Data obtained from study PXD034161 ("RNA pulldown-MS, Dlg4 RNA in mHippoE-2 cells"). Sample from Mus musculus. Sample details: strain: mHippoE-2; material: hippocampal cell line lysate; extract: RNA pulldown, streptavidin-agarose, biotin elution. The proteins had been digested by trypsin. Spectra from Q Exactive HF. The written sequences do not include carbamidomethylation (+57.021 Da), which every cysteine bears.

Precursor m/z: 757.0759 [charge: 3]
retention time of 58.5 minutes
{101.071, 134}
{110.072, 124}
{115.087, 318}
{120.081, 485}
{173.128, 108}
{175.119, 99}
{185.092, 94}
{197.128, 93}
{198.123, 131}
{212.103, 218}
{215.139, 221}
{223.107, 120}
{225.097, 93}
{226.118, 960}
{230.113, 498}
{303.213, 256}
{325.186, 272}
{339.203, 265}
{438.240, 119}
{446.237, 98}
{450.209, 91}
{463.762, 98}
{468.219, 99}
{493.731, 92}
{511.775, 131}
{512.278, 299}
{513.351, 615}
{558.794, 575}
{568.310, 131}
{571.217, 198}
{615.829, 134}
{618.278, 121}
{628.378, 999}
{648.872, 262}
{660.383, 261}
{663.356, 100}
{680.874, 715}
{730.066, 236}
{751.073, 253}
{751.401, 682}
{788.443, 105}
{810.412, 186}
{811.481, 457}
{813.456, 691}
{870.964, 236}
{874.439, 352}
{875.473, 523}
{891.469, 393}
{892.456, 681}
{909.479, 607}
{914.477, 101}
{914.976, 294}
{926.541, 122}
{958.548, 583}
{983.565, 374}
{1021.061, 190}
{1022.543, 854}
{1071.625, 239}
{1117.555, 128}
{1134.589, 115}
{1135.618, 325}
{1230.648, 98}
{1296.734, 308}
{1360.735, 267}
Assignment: QTLVSHGSVPQLFSQM[Oxidation]PIRK (confident)
Modifications: oxidation on M16 | Calculated monoisotopic mass: 2268.2049 Da | Backbone bonds with an ion: 12 of 19 | Residues whose order the peaks leave open: Q1-T2, L3-V4, H6-S8, P10-Q11, P17-I18, R19-K20
Ions assigned:
226.118	int PQ
1022.543	y(8)
680.874	y(11) 2+
751.401	precursor-NH3 3+
892.456	b(9)-NH3
513.351	y(4)
909.479	b(9)
958.548	y(8)-CH4SO
558.794	b(11)-H2O 2+
875.473	y(7)
230.113	b(2)
120.081	F immonium
811.481	y(7)-CH4SO
891.469	b(9)-H2O
1135.618	y(9)
1296.734	y(11)-CH4SO
325.186	b(3)-H2O
1360.735	y(11)
339.203	int PQL
648.872	y(11)-CH4SO 2+
660.383	y(5)
303.213	y(2)
751.073	precursor-H2O 3+
1071.625	y(9)-CH4SO
870.964	y(15) 2+
215.139	int TL
212.103	b(2)-H2O
810.412	b(8)
615.829	b(12)-NH3 2+
101.071	a(1)
198.123	int PQ-CO
511.775	y(8) 2+
568.310	y(9) 2+
1117.555	b(11)-NH3
110.072	H immonium
438.240	y(7) 2+
1134.589	b(11)
788.443	y(6)
914.477	y(16) 2+
1230.648	b(12)-NH3
446.237	b(9)-H2O 2+
225.097	int SH
197.128	int VP